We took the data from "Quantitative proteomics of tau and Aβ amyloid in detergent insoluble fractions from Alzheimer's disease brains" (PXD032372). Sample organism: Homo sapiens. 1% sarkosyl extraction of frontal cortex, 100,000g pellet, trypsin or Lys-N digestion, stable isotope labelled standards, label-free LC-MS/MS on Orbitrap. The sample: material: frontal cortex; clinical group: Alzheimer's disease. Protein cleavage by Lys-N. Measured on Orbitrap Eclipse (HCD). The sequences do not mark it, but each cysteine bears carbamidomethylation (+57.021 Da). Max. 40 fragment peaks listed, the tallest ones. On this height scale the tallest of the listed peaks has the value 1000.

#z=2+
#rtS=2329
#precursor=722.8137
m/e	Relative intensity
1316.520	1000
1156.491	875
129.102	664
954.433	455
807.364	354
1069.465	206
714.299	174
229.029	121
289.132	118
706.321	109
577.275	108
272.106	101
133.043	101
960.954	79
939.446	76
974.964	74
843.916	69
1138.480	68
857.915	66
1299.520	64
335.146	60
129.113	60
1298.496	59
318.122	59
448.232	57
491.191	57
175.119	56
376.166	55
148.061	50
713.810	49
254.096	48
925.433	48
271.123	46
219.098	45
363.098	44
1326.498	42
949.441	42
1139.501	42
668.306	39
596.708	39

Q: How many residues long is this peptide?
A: 11 amino acid residues.

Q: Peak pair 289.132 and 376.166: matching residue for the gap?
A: The gap amounts to 87.034; the matching residue is serine (S) at residue mass 87.032.

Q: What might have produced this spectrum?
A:
#1 KCSDFTEEICR (confidence 99%)

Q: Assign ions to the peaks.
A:
175.119  y1
335.146  y2
448.232  y3
577.275  y4
706.321  y5
807.364  y6
954.433  y7
1069.465  y8
1156.491  y9
1316.520  y10
289.132  b2
376.166  b3
491.191  b4
318.122  y2-NH3
1138.480  y9-H2O
271.123  b2-H2O
272.106  b2-NH3
713.810  prec-H2O(2+)
714.299  prec-NH3(2+)
363.098  internal CSD
129.113  Imm-R
133.043  Imm-C(cam)

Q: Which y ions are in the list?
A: y1, y2, y3, y4, y5, y6, y7, y8, y9 and y10.

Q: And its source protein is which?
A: Isocitrate dehydrogenase [NAD] subunit alpha, mitochondrial (IDH3A, P50213), residues 350 to 360.

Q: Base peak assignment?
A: The signal at m/z 1316.520 is annotated y10: the last 10 residues (CSDFTEEICR), charge 1+.

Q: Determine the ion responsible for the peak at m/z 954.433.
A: Ion y7 is the peak at m/z 954.433: the last 7 residues (FTEEICR), charge 1+.